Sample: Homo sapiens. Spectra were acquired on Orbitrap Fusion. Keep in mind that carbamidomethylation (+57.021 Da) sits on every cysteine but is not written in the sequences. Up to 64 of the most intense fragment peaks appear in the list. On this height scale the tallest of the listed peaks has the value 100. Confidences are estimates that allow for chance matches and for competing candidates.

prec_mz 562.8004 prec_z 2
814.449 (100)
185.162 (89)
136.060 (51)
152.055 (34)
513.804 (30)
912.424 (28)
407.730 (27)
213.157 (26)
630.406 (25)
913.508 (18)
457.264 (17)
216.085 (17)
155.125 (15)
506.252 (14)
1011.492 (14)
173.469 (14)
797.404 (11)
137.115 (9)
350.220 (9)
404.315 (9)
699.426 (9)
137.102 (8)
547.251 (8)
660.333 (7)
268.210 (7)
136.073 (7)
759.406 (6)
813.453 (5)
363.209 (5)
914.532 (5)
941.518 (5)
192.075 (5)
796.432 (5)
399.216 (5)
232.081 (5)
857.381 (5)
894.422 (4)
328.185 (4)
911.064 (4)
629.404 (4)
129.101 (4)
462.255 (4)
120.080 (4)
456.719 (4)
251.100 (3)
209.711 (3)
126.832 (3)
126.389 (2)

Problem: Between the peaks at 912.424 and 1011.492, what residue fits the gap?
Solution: gap=99.068; residue=valine (V); residue mass=99.068

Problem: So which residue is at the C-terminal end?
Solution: Lysine (K)

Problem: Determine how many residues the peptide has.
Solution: 9 amino acid residues.

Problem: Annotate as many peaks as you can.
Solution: [(137.115, "y1-H2O+"), (155.125, "y1+"), (185.162, "a2+"), (213.157, "b2+"), (268.210, "y2+"), (328.185, "b3+"), (350.220, "y6-H3PO4++"), (363.209, "int(PEK[Label:13C(6)15N(2)])"), (404.315, "y3+"), (407.730, "y7-H3PO4++"), (456.719, "y7++"), (457.264, "y8-H3PO4++"), (506.252, "y8++"), (513.804, "p-H3PO4++"), (630.406, "y5+"), (699.426, "y6-H3PO4+"), (759.406, "b7-H3PO4+"), (797.404, "y6+"), (814.449, "y7-H3PO4+"), (857.381, "b7+"), (894.422, "y7-H2O+"), (912.424, "y7+"), (1011.492, "y8+")]

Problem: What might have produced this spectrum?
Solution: IVDS[Phospho]PEK[Label:13C(6)15N(2)]LK[Label:13C(6)15N(2)]
How sure: almost certain
Next best: none

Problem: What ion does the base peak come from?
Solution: m/z 814.449 is y7-H3PO4+: the last 7 residues (DSPEKLK), charge 1+ after loss of phosphoric acid.

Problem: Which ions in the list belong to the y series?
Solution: y1, y2, y3, y5, y6, y7 and y8.